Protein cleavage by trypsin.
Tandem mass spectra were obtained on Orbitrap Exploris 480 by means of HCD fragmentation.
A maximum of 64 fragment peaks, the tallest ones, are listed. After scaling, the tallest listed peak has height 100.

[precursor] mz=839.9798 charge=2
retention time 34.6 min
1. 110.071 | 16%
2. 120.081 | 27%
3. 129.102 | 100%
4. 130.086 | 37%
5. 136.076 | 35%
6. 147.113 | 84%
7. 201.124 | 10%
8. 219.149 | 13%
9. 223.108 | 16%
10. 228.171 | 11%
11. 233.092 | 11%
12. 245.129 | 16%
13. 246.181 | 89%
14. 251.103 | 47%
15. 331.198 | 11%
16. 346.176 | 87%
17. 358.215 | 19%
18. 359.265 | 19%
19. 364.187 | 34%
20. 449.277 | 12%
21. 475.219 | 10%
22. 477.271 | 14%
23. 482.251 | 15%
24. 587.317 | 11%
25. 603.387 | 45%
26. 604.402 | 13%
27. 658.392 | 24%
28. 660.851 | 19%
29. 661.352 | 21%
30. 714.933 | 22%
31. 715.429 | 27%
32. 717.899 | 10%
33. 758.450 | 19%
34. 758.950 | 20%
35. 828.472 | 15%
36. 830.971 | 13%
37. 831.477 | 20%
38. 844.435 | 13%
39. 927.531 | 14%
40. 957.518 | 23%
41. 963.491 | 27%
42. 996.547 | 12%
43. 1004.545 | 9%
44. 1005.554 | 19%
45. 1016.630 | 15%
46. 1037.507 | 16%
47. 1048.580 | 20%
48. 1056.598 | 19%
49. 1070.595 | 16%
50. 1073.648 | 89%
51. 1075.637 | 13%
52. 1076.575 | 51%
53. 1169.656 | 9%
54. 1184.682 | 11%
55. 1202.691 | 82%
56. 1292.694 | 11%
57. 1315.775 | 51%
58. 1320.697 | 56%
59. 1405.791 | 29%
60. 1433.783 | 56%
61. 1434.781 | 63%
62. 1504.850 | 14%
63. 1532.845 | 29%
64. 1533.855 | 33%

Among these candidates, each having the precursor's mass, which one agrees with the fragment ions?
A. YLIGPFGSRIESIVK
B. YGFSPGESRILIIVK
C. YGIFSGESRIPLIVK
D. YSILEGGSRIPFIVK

D: YSILEGGSRIPFIVK. Matched b and y ions per candidate: 8 for A, 8 for B, 8 for C and 22 for D.

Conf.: 99%
What each peak is:
120.081 imm(F)
129.102 y1-H2O
130.086 y1-NH3
136.076 imm(Y)
147.113 y1
201.124 int(SI)
223.108 a2
228.171 y2-H2O
233.092 b2-H2O
245.129 int(PF)
246.181 y2
251.103 b2
346.176 b3-H2O
358.215 int(IPF)
359.265 y3
364.187 b3
449.277 a4
477.271 b4
482.251 b9 2+
587.317 b11 2+
603.387 y5
658.392 y12 2+
660.851 b12 2+
661.352 b12 2+ isotope
714.933 y13 2+
715.429 y13 2+ isotope
758.450 y14 2+
758.950 y14 2+ isotope
830.971 precursor-H2O 2+
831.477 precursor-H2O 2+ isotope
963.491 b9
1016.630 y9
1048.580 a10
1073.648 y10
1076.575 b10
1184.682 y11-H2O
1202.691 y11
1292.694 a12
1315.775 y12
1320.697 b12
1405.791 a13
1433.783 b13
1434.781 b13 isotope
1504.850 a14
1532.845 b14
1533.855 b14 isotope